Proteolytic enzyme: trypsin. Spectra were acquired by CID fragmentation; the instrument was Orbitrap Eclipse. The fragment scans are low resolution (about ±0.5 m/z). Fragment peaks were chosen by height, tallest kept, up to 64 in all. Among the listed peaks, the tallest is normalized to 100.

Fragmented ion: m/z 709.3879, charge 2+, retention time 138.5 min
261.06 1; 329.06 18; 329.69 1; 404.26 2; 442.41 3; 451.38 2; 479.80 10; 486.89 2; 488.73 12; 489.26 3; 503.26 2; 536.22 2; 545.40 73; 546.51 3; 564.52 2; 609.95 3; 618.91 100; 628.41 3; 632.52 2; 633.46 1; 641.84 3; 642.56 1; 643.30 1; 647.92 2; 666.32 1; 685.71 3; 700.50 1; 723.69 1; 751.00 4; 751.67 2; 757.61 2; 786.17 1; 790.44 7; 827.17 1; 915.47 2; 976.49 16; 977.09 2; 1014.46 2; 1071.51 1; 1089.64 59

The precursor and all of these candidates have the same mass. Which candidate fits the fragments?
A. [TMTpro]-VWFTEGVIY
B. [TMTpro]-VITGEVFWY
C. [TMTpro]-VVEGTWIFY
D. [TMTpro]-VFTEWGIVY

C: [TMTpro]-VVEGTWIFY. Matches among the b and y ions: 3 for A, 3 for B, 12 for C and 3 for D.

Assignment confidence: very strong
Matched peaks:
y2 329.06
y3 442.41
y4 628.41
y7 915.47
b1 404.26
b5 790.44
b6 976.49
b7 1089.64